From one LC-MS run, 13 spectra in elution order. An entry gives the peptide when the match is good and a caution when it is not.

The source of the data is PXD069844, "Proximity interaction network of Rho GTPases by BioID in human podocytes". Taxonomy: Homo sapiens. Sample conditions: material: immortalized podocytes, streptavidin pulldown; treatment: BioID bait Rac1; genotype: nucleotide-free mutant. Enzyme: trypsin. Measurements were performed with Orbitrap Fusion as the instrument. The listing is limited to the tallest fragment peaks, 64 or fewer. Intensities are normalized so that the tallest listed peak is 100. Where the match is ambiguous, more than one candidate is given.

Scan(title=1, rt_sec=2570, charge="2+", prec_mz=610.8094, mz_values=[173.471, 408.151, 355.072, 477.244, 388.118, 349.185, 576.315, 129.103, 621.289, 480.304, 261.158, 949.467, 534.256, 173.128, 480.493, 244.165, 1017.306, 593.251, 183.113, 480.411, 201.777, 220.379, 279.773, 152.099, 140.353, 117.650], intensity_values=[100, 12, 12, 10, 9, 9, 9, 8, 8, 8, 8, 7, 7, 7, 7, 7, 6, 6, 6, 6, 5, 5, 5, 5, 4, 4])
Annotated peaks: 261.158 (y2 +NK), 534.256 (y5 +ASN(deam)), 621.289 (y6 +S), 949.467 (y9 +SQL), 129.103 (y1-H2O), 183.113 (b2-H2O), 173.128 (a2), 244.165 (a3)
Plausible peptides:
* VTASQLSASN(deam)NK	0.65
* VTASQLSASNN(deam)K	0.15
* another sequence or form	0.20
The peaks do not settle the modification site.

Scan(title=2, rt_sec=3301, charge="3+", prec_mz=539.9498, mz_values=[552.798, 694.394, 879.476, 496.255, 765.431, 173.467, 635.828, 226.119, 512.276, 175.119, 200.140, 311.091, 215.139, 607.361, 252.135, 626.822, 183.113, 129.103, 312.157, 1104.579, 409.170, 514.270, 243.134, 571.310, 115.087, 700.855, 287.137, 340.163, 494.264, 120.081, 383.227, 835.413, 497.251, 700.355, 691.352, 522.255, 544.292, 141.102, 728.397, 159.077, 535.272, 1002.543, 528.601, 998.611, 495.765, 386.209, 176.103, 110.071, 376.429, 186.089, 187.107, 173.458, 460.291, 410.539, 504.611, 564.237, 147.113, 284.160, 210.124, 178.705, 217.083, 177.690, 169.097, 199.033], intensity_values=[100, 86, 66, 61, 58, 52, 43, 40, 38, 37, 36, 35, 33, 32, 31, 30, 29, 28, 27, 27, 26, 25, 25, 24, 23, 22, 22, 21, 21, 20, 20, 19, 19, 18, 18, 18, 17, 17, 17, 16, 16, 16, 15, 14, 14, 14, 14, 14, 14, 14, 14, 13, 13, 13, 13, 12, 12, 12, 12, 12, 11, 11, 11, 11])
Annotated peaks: 175.119 (y1 +R), 460.291 (y3 +VK(cm)), 607.361 (y4 +F), 694.394 (y5 +S), 765.431 (y6 +A), 879.476 (y7 +N), 1104.579 (y9 +PQ), 552.798 (y9²⁺), 386.209 (b4), 514.270 (b5 +Q), 210.124 (b2-H2O), 312.157 (b3-NH3), 496.255 (b5-H2O), 835.413 (b8-H2O), 200.140 (a2), 287.137 (TGQ internal), 340.163 (PQN internal), 120.081 (imm F)
Plausible peptides:
* QVTGQPQNASFVK(cm)R	0.70
* another sequence or form	0.30

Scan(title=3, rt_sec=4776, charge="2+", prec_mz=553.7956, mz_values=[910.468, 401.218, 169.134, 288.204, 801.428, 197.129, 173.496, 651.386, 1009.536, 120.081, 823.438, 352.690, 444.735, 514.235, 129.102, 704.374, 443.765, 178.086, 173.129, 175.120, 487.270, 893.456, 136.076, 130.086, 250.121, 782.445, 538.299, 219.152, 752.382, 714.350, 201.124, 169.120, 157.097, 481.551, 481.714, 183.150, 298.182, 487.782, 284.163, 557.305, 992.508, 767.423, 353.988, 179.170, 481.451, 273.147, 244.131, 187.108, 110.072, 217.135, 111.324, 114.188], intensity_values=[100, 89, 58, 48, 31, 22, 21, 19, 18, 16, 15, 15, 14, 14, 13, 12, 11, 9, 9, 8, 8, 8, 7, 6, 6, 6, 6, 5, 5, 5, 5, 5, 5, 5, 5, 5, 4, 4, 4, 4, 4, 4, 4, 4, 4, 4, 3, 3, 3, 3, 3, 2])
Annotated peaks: 175.120 (y1 +R), 288.204 (y2 +L), 538.299 (y4 +SY), 651.386 (y5 +L), 823.438 (y7 +GD), 910.468 (y8 +S), 1009.536 (y9 +V), 197.129 (b2 +PV), 284.163 (b3 +S), 893.456 (y8-NH3), 992.508 (y9-NH3), 169.134 (a2), 173.129 (LS-CO internal), 187.108 (VS internal), 201.124 (LS internal), 244.131 (VSG internal), 136.076 (imm Y)
Plausible peptides:
* PVSGDLSYLR	0.99
PTMs: none
Monoisotopic mass: 1105.5768 Da
Matched intensity: 49%

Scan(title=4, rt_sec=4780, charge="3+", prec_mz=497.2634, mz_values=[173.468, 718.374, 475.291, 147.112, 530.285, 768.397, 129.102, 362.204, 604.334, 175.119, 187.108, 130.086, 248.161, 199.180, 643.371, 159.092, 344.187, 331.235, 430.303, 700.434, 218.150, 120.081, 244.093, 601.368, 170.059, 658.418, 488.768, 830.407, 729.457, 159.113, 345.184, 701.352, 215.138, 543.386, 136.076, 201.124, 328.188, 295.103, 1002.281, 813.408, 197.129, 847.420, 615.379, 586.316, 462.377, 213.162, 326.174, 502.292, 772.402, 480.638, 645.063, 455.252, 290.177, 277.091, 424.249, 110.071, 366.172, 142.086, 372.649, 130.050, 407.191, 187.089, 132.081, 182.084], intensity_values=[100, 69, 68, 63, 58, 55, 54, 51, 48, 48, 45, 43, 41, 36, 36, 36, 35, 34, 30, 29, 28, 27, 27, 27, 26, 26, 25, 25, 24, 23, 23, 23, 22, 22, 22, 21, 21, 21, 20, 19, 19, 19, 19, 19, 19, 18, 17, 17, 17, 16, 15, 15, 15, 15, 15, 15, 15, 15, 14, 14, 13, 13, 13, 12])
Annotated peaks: 147.112 (y1 +K), 248.161 (y2 +T), 362.204 (y3 +N), 475.291 (y4 +L), 604.334 (y5 +E), 718.374 (y6 +N), 847.420 (y7 +E), 201.124 (b3²⁺ +K(cm)LT), 530.285 (b4 +E), 643.371 (b5 +L), 772.402 (b6 +E), 129.102 (y1-H2O), 130.086 (y1-NH3), 345.184 (y3-NH3), 586.316 (y5-H2O), 701.352 (y6-NH3), 142.086 (b2-NH3²⁺), 159.113 (a1), 502.292 (a4)
Plausible peptides:
* K(cm)LTELENELNTK	0.75
* another sequence or form	0.25

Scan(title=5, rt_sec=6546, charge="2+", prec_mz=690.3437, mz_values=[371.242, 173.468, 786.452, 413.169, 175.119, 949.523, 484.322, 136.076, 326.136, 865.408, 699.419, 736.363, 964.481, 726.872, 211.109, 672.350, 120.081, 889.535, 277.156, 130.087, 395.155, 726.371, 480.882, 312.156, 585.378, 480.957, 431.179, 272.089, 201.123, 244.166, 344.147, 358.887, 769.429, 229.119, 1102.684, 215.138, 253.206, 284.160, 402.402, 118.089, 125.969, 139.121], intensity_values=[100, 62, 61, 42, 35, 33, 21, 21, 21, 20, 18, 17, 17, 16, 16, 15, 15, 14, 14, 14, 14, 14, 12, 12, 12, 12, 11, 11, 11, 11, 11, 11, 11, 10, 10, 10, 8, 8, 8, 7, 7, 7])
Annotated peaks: 175.119 (y1 +R), 371.242 (y3 +PV), 484.322 (y4 +L), 585.378 (y5 +T), 699.419 (y6 +N), 786.452 (y7 +S), 949.523 (y8 +Y), 229.119 (b2 +(fo)-LS), 344.147 (b3 +D), 431.179 (b4 +S), 769.429 (y7-NH3), 211.109 (b2-H2O), 326.136 (b3-H2O), 413.169 (b4-H2O), 201.123 (a2), 215.138 (TL internal), 136.076 (imm Y)
Plausible peptides:
* (fo)-LSDSYSNTLPVR	0.85
* another sequence or form	0.15
PTMs: formylation on the N-terminus
Monoisotopic mass: 1378.6729 Da
Matched intensity: 56%

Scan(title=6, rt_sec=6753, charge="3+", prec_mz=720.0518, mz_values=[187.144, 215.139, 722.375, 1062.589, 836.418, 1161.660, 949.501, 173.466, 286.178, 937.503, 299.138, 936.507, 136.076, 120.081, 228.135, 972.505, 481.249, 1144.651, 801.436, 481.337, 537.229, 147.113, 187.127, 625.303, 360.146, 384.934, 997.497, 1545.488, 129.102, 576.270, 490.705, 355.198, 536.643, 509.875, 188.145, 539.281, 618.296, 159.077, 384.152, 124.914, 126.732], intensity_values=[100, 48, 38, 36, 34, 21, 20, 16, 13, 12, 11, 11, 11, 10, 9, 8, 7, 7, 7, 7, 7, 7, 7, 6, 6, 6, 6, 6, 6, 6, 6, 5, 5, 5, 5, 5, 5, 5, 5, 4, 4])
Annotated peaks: 147.113 (y1 +K), 722.375 (y5), 836.418 (y6 +N), 949.501 (y7 +L), 1062.589 (y8 +L), 1161.660 (y9 +V), 972.505 (y18²⁺), 215.139 (b2 +TL), 286.178 (b3 +A), 997.497 (b11), 129.102 (y1-H2O), 355.198 (b4-H2O), 187.144 (a2), 159.077 (AS internal), 228.135 (NL internal), 384.152 (GPDN internal), 539.281 (PDNLV internal), 576.270 (PEK(cm)Y internal), 136.076 (imm Y)
Plausible peptides:
* TLASAGGPDNLVLLNPEK(cm)YK	0.35
* another sequence or form	0.65

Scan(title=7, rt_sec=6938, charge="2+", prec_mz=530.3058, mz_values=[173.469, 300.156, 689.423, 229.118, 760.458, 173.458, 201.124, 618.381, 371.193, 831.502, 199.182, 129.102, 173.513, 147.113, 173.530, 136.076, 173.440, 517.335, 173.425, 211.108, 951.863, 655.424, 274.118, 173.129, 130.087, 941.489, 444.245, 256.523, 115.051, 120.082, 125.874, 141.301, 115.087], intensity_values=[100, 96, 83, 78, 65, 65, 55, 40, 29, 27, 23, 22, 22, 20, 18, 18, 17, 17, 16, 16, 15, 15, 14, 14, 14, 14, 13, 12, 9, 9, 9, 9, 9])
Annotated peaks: 147.113 (y1 +K), 517.335 (y5), 618.381 (y6 +T), 689.423 (y7 +A), 760.458 (y8 +A), 831.502 (y9 +A), 229.118 (b2 +(fo)-SI), 300.156 (b3 +A), 371.193 (b4 +A), 129.102 (y1-H2O), 130.087 (y1-NH3), 211.108 (b2-H2O), 201.124 (a2)
Plausible peptides:
* (fo)-SIAAATSALVK	0.85
* S(fo)IAAATSALVK	0.05
The peaks do not settle the modification site.
PTMs: formylation on the N-terminus
Monoisotopic mass: 1058.5972 Da
Matched intensity: 57%

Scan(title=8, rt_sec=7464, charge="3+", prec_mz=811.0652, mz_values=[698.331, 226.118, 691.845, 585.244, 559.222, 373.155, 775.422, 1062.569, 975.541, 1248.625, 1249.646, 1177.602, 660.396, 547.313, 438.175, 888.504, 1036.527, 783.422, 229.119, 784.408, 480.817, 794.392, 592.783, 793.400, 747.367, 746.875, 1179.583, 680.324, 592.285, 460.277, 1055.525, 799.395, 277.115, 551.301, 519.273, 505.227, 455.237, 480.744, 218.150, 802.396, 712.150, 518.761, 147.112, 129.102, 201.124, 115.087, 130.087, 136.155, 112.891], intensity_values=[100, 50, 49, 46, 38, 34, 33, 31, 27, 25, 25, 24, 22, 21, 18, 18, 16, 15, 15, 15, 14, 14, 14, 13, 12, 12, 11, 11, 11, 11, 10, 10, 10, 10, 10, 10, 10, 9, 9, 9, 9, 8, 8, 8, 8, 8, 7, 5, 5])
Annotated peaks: 147.112 (y1 +K), 218.150 (y2 +A), 460.277 (y4 +EL), 547.313 (y5 +S), 660.396 (y6 +L), 775.422 (y7 +D), 888.504 (y8 +L), 975.541 (y9 +S), 1062.569 (y10 +S), 1177.602 (y11 +D), 1248.625 (y12 +A), 438.175 (b4), 585.244 (b5 +F), 698.331 (b6 +I), 1036.527 (b9 +IPQ), 518.761 (b9²⁺), 592.285 (b10²⁺ +M(ox)), 129.102 (y1-H2O), 130.087 (y1-NH3), 201.124 (y2-NH3), 680.324 (b6-H2O), 793.400 (b7-H2O), 794.392 (b7-NH3), 226.118 (PQ internal), 229.119 (LD internal), 373.155 (PQM(ox) internal), 559.222 (PQM(ox)AD internal), 592.783 (b10²⁺ M+1)
Plausible peptides:
* N(deam)GQHFIIPQM(ox)ADSSLDLSELAK	0.95
PTMs: deamidation on N1 and oxidation on M10
Monoisotopic mass: 2430.1737 Da
Matched intensity: 71%

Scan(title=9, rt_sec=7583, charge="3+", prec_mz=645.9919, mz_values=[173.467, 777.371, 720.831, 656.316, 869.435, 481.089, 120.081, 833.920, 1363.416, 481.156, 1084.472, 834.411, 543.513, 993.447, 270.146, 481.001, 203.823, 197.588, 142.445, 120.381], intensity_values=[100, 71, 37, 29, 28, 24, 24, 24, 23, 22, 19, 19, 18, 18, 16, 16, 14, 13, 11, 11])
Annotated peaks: 720.831 (y14²⁺), 777.371 (y15²⁺ +L), 833.920 (y16²⁺ +I), 869.435 (y17²⁺ +A), 270.146 (b3 +TPA)
Plausible peptides:
* TPAILEASAGAIQNLC(cm)AGR with a sodium ion in place of a proton (+21.982 Da); the site is not settled	0.25
* another sequence or form	0.75

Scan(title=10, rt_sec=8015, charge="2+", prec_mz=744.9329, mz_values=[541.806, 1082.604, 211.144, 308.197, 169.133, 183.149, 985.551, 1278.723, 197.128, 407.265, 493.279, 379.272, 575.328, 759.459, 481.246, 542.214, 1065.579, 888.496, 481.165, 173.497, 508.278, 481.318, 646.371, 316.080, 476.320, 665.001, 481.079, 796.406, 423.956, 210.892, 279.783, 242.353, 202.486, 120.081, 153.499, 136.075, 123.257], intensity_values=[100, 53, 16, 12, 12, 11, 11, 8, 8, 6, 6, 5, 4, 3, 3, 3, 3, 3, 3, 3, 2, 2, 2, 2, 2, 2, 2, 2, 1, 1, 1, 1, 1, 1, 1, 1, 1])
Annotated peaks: 575.328 (y5), 646.371 (y6 +A), 759.459 (y7 +L), 888.496 (y8 +E), 985.551 (y9 +P), 493.279 (y9²⁺), 1082.604 (y10 +P), 541.806 (y10²⁺), 1278.723 (y12 +PV), 211.144 (b2 +PL), 308.197 (b3 +P), 407.265 (b4 +V), 1065.579 (y10-NH3), 183.149 (a2), 379.272 (a4), 169.133 (PV-CO internal), 197.128 (PV internal), 508.278 (PPELA internal), 120.081 (imm F)
Plausible peptides:
* PLPVPPELAPFVGR	0.99
PTMs: none
Monoisotopic mass: 1487.8500 Da
Matched intensity: 89%

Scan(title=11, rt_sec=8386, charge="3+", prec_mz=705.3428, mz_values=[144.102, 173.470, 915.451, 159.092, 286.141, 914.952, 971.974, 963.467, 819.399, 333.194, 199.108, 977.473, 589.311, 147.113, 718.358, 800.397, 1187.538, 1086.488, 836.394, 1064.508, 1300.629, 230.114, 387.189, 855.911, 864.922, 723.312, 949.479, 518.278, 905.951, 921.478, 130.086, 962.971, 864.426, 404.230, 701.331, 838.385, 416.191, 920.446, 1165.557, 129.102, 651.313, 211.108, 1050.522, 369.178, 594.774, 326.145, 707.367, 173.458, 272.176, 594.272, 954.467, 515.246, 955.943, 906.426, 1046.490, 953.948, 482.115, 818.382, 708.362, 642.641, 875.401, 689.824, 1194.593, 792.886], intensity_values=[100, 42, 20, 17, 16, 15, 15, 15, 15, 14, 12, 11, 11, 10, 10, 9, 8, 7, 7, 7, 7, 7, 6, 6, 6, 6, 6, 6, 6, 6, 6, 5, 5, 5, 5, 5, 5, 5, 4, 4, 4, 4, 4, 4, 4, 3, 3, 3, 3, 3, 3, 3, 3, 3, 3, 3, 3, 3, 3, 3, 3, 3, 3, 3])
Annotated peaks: 147.113 (y1 +K), 707.367 (y6), 949.479 (y8 +EL), 1064.508 (y9 +D), 921.478 (b8), 1050.522 (b9 +E), 1165.557 (b10 +D), 855.911 (b15²⁺), 129.102 (y1-H2O), 130.086 (y1-NH3), 1046.490 (y9-H2O), 718.358 (b7-NH3)
Plausible peptides:
* TGLFQTSK(cm)EDELSESKEK	0.25
* another sequence or form	0.75

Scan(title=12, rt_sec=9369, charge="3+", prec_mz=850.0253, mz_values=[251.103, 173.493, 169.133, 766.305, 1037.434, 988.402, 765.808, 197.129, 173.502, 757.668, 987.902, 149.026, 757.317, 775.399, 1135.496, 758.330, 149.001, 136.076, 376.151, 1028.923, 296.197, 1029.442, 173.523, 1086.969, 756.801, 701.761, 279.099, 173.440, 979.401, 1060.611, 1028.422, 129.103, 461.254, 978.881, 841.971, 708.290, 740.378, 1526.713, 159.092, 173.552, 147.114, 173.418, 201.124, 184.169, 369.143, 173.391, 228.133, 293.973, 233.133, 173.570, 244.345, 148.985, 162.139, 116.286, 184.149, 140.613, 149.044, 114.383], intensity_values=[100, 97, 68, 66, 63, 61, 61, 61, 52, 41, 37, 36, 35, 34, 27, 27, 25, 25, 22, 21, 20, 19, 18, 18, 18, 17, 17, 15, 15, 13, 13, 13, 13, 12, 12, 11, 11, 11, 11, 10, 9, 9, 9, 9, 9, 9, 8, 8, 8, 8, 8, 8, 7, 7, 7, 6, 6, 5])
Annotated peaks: 147.114 (y1 +K), 461.254 (y3 +WQ), 775.399 (y6 +WGA), 765.808 (y12²⁺), 987.902 (y16²⁺), 1037.434 (y17²⁺ +V), 1086.969 (y18²⁺ +V), 1135.496 (y19²⁺ +P), 279.099 (b2 +DY), 376.151 (b3 +P), 129.103 (y1-H2O), 756.801 (y12-H2O²⁺), 1028.422 (y17-H2O²⁺), 1028.923 (y17-NH3²⁺), 251.103 (a2), 169.133 (PV-CO internal), 197.129 (PV internal), 201.124 (SI internal), 296.197 (PVV internal), 136.076 (imm Y), 159.092 (imm W), 766.305 (y12²⁺ M+1), 988.402 (y16²⁺ M+1)
Plausible peptides:
* DYPVVSIEDPFDQDDWGAWQK plus a calcium ion in place of two protons (+37.947 Da), site not determined	0.40
* another sequence or form	0.60

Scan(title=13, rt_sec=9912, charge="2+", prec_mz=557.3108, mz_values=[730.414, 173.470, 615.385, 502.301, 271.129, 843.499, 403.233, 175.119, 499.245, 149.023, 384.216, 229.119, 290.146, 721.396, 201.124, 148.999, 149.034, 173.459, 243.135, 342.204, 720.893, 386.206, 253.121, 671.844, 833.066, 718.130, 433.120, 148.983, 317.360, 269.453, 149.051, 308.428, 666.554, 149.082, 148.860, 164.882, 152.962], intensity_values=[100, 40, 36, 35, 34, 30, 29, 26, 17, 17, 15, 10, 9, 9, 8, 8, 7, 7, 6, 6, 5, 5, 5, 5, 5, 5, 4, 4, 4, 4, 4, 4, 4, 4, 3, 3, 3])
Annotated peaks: 175.119 (y1 +R), 290.146 (y2 +D), 403.233 (y3 +L), 502.301 (y4 +V), 615.385 (y5 +L), 730.414 (y6 +D), 843.499 (y7 +I), 271.129 (b2 +(fo)-EI), 384.216 (b3 +I), 499.245 (b4 +D), 386.206 (y3-NH3), 253.121 (b2-H2O), 243.135 (a2), 201.124 (ID-CO internal), 229.119 (ID internal), 342.204 (IID internal)
Plausible peptides:
* (fo)-EIIDLVLDR	0.90
PTMs: formylation on the N-terminus
Monoisotopic mass: 1112.6077 Da
Matched intensity: 71%